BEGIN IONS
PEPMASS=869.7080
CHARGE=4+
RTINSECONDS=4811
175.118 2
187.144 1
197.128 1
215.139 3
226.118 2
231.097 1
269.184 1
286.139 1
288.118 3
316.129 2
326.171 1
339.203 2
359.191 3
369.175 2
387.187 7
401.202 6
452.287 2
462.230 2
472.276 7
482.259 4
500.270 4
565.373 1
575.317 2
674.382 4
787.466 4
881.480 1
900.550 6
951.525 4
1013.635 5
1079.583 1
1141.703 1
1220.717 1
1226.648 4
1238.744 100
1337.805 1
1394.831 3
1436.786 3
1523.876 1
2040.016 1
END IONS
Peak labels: y1 +R (175.118), y8 (951.525), y9 +Q (1079.583), y10 +F (1226.648), y12 +PI (1436.786), b2 +WE (316.129), b17 (2040.016)
Candidates, best first:
1) WELLQQM[Oxidation]N[Deamidated]VGTRPINLEPIFQGYIDSLKR, probability 0.10
2) WELLQQM[Oxidation]NVGTRPIN[Deamidated]LEPIFQGYIDSLKR, probability 0.10
3) WELLQ[Deamidated]QM[Oxidation]NVGTRPINLEPIFQGYIDSLKR, probability 0.05
4) WELLQQ[Deamidated]M[Oxidation]NVGTRPINLEPIFQGYIDSLKR, probability 0.05
5) something unlisted, probability 0.70
Positional isomers that this scan does not fully resolve.
Neutral mass: 3474.803 Da

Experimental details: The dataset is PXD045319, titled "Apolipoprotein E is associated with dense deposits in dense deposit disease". Material from Homo sapiens was analysed. The sample: material: laser-microdissected glomeruli (FFPE kidney biopsy). Protein digestion was performed with trypsin.